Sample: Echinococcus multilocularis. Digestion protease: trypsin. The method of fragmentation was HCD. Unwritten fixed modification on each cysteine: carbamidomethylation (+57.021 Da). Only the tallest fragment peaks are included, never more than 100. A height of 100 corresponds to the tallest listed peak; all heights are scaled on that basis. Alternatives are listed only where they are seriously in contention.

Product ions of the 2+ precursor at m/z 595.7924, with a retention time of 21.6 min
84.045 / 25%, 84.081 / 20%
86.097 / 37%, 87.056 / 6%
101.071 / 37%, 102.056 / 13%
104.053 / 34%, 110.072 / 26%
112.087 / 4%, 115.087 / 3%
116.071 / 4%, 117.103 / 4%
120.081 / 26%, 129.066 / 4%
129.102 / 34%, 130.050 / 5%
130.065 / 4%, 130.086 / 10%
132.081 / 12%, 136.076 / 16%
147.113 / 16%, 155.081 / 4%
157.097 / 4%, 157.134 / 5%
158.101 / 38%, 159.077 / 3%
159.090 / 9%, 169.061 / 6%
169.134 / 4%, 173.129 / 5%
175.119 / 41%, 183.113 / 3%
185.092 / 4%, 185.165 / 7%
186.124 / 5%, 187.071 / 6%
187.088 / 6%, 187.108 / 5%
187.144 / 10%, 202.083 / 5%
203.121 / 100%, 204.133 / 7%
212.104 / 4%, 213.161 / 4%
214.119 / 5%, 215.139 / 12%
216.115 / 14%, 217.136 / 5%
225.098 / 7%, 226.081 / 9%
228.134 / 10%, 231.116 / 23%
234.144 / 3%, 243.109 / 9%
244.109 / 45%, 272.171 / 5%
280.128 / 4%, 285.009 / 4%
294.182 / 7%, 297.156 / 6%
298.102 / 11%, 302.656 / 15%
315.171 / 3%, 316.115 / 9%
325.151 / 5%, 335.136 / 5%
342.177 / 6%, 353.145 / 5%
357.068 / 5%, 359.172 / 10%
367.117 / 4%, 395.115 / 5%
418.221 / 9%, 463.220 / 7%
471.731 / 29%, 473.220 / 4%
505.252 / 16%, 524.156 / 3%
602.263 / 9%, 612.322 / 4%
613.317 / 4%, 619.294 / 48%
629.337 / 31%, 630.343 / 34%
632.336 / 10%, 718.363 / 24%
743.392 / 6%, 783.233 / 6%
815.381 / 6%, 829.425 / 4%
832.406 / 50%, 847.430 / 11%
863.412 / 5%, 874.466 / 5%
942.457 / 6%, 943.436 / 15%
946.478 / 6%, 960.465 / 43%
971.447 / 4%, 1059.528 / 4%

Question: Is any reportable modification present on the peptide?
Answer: Negative.

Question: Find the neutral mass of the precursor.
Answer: The value is 1189.570 Da, the product of (m/z − 1.00728) and 2.

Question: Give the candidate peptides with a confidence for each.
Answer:
#1 MVQNVNSGWR	99%

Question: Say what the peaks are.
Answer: 84.045 (Q-NH3 immonium); 87.056 (N immonium); 101.071 (Q immonium); 104.053 (M immonium); 112.087 (R-NH3 immonium); 159.090 (W immonium); 175.119 (y1); 203.121 (a2); 231.116 (b2); 342.177 (int VQN); 359.172 (b3); 418.221 (y3); 471.731 (y8-H2O 2+); 473.220 (b4); 505.252 (y4); 602.263 (y5-NH3); 619.294 (y5); 718.363 (y6); 815.381 (y7-NH3); 832.406 (y7); 942.457 (y8-H2O); 943.436 (y8-NH3); 960.465 (y8); 1059.528 (y9)